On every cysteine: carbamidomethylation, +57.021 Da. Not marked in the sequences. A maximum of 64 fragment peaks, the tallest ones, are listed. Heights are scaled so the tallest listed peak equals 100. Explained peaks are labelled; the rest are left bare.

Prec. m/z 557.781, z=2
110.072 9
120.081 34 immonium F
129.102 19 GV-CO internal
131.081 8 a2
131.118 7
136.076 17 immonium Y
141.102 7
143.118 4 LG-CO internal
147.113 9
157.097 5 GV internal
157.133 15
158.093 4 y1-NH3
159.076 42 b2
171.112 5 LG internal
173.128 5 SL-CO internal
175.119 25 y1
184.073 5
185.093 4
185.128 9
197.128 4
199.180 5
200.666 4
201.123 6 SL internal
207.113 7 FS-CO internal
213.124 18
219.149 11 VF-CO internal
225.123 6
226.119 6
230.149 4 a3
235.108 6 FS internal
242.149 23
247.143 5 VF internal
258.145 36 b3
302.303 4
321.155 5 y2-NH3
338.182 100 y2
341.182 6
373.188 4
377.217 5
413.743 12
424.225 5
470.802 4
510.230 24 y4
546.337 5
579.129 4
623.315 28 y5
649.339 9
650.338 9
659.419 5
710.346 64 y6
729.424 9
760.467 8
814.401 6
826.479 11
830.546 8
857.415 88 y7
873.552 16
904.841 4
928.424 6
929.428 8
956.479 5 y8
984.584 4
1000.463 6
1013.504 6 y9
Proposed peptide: TGVFSLGDYR, almost certain, 99%
PTMs: none | Elemental formula: C50H75N13O16 | Calculated mass: 1113.5455 Da | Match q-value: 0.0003 | Protein: Cytoplasm protein (A0A0F7SK04) | Order not fixed by the main ion series: G7-D8

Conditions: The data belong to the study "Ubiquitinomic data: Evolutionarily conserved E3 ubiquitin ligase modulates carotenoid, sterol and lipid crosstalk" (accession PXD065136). The origin of the sample is Phaffia rhodozyma. Conditions of this sample: strain: CBS 6938; genotype: wild type; material: cells; time: 12 h culture; extract: K-ε-GG ubiquitin remnant peptide enrichment. The digestion used trypsin. Measured on Q Exactive HF-X (HCD).